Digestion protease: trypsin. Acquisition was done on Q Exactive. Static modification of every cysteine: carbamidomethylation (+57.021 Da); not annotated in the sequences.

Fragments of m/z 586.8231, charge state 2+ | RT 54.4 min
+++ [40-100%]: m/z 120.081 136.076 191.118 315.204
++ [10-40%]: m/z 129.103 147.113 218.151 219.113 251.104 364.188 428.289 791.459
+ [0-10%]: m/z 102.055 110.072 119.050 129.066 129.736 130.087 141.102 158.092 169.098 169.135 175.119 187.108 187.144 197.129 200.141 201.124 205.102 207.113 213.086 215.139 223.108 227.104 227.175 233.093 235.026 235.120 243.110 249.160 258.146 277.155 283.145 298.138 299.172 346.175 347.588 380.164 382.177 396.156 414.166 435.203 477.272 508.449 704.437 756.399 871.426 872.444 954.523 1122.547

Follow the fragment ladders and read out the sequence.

The neutral mass is 1171.632 Da for the 2+ precursor at m/z 586.8231.

y series read C-terminus first; origin at water plus a proton (19.018):
y1 147.113: +128.095 = K
y2 218.151: +71.038 = A
y3 315.204: +97.053 = P
y4 428.289: +113.085 = L/I
y6 704.437: +276.148 = a gap, perhaps L/I + Y
y8 954.523: +250.086 = a gap, perhaps S + Y
From the last y ion up to MH+: 218.12 = a gap, perhaps A + F

b-ion series, N-terminus onward, starting at 1.007 (a proton):
b2 219.113: +218.106 = a gap, perhaps A + F
b3 382.177: +163.064 = Y

Given the precursor mass, the b ion at 382.177 and the y ion at 704.437 break bonds that are 87.03 apart: S

Combined: <gap 218.106>YS<gap 276.148>LPAK. These steps give only the mass of each gap. L stands for leucine or isoleucine, which have the same mass.

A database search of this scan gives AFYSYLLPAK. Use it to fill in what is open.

218.106 = AF (calculated 218.106)
276.148 = YL (calculated 276.147)
Its calculated mass is 1171.628 Da, and the precursor gives 1171.632.

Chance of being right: 99%
Labelled peaks:
y1 147.11
y2 218.15
y3 315.20
y4 428.29
y6 704.44
y8 954.52
b2 219.11
b3 382.18
y1-H2O 129.10
y1-NH3 130.09
y2-H2O 200.14
y2-NH3 201.12
a2 191.12
PA-CO internal 141.10
PA internal 169.10
YS-CO internal 223.11
LL internal 227.18
YS-H2O internal 233.09
YL-CO internal 249.16
YS internal 251.10
YL internal 277.16
SYL-H2O internal 346.18
SYL internal 364.19
YSY-H2O internal 396.16
YSY internal 414.17
SYLL internal 477.27
Imm-F 120.08
Imm-Y 136.08